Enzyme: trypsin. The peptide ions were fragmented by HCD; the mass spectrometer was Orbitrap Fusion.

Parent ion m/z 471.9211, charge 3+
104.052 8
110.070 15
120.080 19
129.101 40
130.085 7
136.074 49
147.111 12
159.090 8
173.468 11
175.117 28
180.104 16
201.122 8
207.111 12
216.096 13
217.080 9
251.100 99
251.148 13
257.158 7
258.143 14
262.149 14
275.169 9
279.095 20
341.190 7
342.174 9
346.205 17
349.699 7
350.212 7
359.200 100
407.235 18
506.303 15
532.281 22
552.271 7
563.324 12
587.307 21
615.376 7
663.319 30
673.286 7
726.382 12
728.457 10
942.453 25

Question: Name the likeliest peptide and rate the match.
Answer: GVIHVGYTDLPSR
Confidence in the match: 99%

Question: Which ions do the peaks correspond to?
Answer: imm. H at 110.070 | a2 at 129.101 | imm. Y at 136.074 | y1 at 175.117 | y3^2 at 180.104 | int. TD at 217.080 | int. IH at 251.148 | y2 at 262.149 | y3-H2O at 341.190 | y3-NH3 at 342.174 | int. VIH at 350.212 | y3 at 359.200 | b4 at 407.235 | b5 at 506.303 | b6 at 563.324 | y5 at 587.307 | b7 at 726.382 | b9 at 942.453